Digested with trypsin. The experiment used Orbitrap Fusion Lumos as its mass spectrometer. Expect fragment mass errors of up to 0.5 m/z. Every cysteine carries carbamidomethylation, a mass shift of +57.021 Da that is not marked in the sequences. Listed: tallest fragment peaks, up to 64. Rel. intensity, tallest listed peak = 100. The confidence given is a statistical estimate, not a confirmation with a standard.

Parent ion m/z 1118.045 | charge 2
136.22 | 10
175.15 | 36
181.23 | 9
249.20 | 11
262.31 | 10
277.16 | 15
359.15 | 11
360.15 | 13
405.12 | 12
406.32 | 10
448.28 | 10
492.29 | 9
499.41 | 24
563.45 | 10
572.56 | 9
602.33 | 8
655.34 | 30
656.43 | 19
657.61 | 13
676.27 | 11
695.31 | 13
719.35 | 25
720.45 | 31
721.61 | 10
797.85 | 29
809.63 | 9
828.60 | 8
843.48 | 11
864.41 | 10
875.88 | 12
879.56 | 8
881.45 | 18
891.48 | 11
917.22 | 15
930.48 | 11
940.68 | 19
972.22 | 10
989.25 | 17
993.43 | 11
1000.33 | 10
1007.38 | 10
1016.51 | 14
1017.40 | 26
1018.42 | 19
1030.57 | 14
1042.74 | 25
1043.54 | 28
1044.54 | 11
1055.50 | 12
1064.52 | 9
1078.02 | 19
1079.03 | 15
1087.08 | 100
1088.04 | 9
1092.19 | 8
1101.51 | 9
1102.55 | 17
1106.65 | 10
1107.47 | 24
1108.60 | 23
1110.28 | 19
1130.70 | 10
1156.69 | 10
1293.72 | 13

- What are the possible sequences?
  1) IYQSTTNAHINTGDGVGM(+15.99)ALR (almost certain)

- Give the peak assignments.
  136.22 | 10 imm Y
175.15 | 36 y1
181.23 | 9 ?
249.20 | 11 a2
262.31 | 10 ?
277.16 | 15 b2
359.15 | 11 y3
360.15 | 13 ?
405.12 | 12 b3
406.32 | 10 ?
448.28 | 10 ?
492.29 | 9 b4
499.41 | 24 ?
563.45 | 10 y5
572.56 | 9 ?
602.33 | 8 ?
655.34 | 30 ?
656.43 | 19 ?
657.61 | 13 ?
676.27 | 11 b6-18
695.31 | 13 ?
719.35 | 25 y7
720.45 | 31 ?
721.61 | 10 ?
797.85 | 29 ?
809.63 | 9 ?
828.60 | 8 ?
843.48 | 11 ?
864.41 | 10 ?
875.88 | 12 ?
879.56 | 8 b8
881.45 | 18 ?
891.48 | 11 y9
917.22 | 15 ?
930.48 | 11 ?
940.68 | 19 ?
972.22 | 10 ?
989.25 | 17 ?
993.43 | 11 ?
1000.33 | 10 ?
1007.38 | 10 ?
1016.51 | 14 b9
1017.40 | 26 ?
1018.42 | 19 ?
1030.57 | 14 ?
1042.74 | 25 ?
1043.54 | 28 ?
1044.54 | 11 ?
1055.50 | 12 ?
1064.52 | 9 ?
1078.02 | 19 ?
1079.03 | 15 ?
1087.08 | 100 ?
1088.04 | 9 ?
1092.19 | 8 ?
1101.51 | 9 ?
1102.55 | 17 ?
1106.65 | 10 y11
1107.47 | 24 ?
1108.60 | 23 ?
1110.28 | 19 ?
1130.70 | 10 ?
1156.69 | 10 ?
1293.72 | 13 ?

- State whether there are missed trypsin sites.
  No.

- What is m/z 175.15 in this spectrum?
  What appears at m/z 175.15 is y1, namely the last residue (R), charge 1+.